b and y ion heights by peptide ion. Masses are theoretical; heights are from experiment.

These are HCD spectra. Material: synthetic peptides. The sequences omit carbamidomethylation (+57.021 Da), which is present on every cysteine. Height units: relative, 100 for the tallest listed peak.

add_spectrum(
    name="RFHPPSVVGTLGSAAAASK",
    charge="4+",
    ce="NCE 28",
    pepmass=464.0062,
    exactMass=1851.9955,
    ions=[
    (147.1128, 59.0, "y1"),
    (234.1448, 16.7, "y2"),
    (361.6903, 11.4, "b6^2"),
    (376.2191, 25.9, "y4"),
    (411.2245, 49.0, "b7^2"),
    (441.2357, 53.3, "b3"),
    (447.2562, 66.5, "y5"),
    (460.7587, 50.5, "b8^2"),
    (489.2694, 68.8, "b9^2"),
    (516.7878, 23.9, "y12^2"),
    (518.2933, 62.0, "y6"),
    (539.7933, 96.6, "b10^2"),
    (569.6373, 11.2, "b18^3"),
    (596.3353, 13.8, "b11^2"),
    (605.3253, 39.6, "y7"),
    (624.8460, 24.0, "b12^2"),
    (662.3468, 100.0, "y8"),
    (668.3621, 15.6, "b13^2")
]
)

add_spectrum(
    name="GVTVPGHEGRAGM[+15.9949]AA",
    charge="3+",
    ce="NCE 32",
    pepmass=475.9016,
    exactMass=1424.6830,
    ions=[
    (157.0972, 13.5, "b2"),
    (161.0921, 2.0, "y2"),
    (258.1448, 5.9, "b3"),
    (458.2087, 22.1, "y9^2"),
    (486.7194, 8.3, "y10^2"),
    (535.2458, 100.0, "y11^2"),
    (584.7800, 5.1, "y12^2"),
    (635.3038, 3.1, "y13^2"),
    (649.3086, 6.7, "y7"),
    (778.3512, 9.5, "y8"),
    (915.4102, 1.5, "y9"),
    (972.4316, 3.4, "y10"),
    (1069.4844, 9.1, "y11")
]
)

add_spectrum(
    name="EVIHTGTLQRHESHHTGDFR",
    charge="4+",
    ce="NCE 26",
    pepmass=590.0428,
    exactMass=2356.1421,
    ions=[
    (175.1190, 4.9, "y1"),
    (229.1183, 12.5, "b2"),
    (322.1874, 84.3, "y2"),
    (366.6748, 38.1, "y6^2"),
    (478.7203, 9.6, "y8^2"),
    (588.2959, 13.0, "b15^3"),
    (593.2874, 8.9, "y15^3"),
    (595.2834, 22.1, "y5"),
    (626.9700, 66.1, "y16^3"),
    (672.6563, 67.9, "y17^3"),
    (679.3279, 100.0, "b18^3"),
    (710.3510, 50.6, "y18^3")
]
)